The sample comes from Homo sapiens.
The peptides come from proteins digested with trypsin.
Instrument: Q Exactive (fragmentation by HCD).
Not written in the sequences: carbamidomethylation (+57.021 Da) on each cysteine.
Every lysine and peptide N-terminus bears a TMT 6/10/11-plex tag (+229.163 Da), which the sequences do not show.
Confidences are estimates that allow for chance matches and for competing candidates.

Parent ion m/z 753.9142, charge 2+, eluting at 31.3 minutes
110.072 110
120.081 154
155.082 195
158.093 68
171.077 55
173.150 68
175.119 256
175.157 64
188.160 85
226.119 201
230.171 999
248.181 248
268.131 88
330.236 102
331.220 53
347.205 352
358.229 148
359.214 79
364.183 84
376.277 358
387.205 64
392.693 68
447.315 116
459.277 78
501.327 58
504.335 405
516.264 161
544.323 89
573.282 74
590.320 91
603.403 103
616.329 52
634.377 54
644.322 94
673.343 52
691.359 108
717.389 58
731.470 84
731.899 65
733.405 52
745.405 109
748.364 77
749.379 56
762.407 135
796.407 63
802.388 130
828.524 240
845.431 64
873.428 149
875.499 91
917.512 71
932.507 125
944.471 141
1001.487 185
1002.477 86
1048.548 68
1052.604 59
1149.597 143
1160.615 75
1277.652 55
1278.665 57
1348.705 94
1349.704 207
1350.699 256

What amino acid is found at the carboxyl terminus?
Residue: arginine (R).

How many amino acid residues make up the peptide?
The peptide has 12 residues.

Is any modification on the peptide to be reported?
Modifications to report: none.

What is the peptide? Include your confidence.
QTMTALGIDTAR
Confidence: confident, 99%
Could also be: nothing close

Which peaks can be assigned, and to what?
230.171 -> intact tag, 347.205 -> y3, 175.119 -> y1, 516.264 -> y10-NH3²⁺, 358.229 -> b1, 1149.597 -> y11, 762.407 -> b5, 932.507 -> b7, 745.405 -> precursor-NH3²⁺, 691.359 -> b4, 330.236 -> a1, 590.320 -> b3, 875.499 -> b6, 459.277 -> b2, 1160.615 -> b9, 573.282 -> b3-NH3, 917.512 -> y9, 1048.548 -> y10, 158.093 -> y1-NH3

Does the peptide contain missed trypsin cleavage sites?
None.